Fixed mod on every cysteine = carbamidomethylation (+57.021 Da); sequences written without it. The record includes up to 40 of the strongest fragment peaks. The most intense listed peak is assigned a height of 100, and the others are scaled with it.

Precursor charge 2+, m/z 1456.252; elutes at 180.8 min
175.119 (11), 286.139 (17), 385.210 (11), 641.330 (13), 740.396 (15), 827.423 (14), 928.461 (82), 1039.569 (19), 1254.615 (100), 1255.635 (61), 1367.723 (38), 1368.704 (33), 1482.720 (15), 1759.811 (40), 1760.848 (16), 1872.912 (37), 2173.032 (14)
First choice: GIDVQQVSLVINYDLPTQPENYLHR 99%
Theoretical neutral mass: 2910.4876 Da; Share of listed intensity explained: 88%; Bonds covered: 12 of 24; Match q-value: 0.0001; Order not fixed by the main ion series: G1-D3, L9-V10, N12-Y13, P16-Q18, P19-H24
Annotation: 175.119 = y1, 286.139 = b3, 385.210 = b4, 641.330 = b6, 740.396 = b7, 827.423 = b8, 928.461 = y7, 1039.569 = b10, 1254.615 = y10, 1255.635 = y21-NH3++, 1367.723 = y11, 1482.720 = y12, 1759.811 = y14, 1872.912 = y15

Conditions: Proteins were cut into peptides with trypsin. The spectra were recorded on Q Exactive.